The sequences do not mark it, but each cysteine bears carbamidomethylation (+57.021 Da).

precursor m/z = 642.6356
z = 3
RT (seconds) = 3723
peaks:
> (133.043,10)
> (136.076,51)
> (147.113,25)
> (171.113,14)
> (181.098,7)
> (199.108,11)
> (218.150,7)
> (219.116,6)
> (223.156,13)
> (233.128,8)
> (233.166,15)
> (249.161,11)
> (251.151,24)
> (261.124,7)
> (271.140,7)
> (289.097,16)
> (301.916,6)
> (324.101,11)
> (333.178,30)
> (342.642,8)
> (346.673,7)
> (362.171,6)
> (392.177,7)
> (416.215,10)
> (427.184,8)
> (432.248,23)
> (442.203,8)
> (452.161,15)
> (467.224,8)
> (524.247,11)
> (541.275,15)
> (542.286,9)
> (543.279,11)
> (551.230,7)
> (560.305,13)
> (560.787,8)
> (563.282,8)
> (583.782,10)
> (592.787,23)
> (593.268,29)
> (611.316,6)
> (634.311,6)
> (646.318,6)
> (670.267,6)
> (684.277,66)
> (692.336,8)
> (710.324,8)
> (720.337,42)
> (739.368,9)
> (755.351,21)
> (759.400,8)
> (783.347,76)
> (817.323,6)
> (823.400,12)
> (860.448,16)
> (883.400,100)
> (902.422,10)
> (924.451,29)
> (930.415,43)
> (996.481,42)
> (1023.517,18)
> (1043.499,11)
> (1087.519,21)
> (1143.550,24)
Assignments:
  147.113 y1 +K
  333.178 y3 +GE
  432.248 y4 +V
  560.305 y5 +Q
  720.337 y6 +C
  883.400 y7 +Y
  442.203 y7 2+
  996.481 y8 +I
  1143.550 y9 +F
  251.151 b2 +HI
  467.224 b4 +SE
  524.247 b5 +G
  684.277 b6 +C
  342.642 b6 2+
  783.347 b7 +V
  392.177 b7 2+
  930.415 b8 +F
  1043.499 b9 +I
  543.279 y5-NH3
  223.156 a2
  755.351 a7
  902.422 a8
  289.097 internal CQ
  324.101 internal YC
  452.161 internal YCQ
  551.230 internal YCQV
  133.043 imm(C(cam))
  136.076 imm(Y)
Match: HISEGCVFIYCQVGEK [almost certain]
Mods: only the fixed ones; Formula: C84H128N22O26S2; Calculated monoisotopic mass: 1924.8812 Da; Intensity explained: 65%; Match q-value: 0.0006; Source protein: Thioredoxin domain-containing protein 17 (TXNDC17, Q9BRA2); Neutral mass: 1924.885 Da; Stretches of unproven order: H1-I2, S3-E4, G14-E15

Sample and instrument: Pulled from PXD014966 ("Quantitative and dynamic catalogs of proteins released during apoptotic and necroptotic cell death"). Sample source (organism): Homo sapiens. Urea denaturation and sonication, DTT reduction, iodoacetamide alkylation, LysC/trypsin overnight digestion, C18 StageTip cleanup; label-free LC-MS/MS on Orbitrap instruments. The sample: time: 7 h; method: label-free. Enzyme used for proteolysis: trypsin. MS2 fragmentation method: HCD.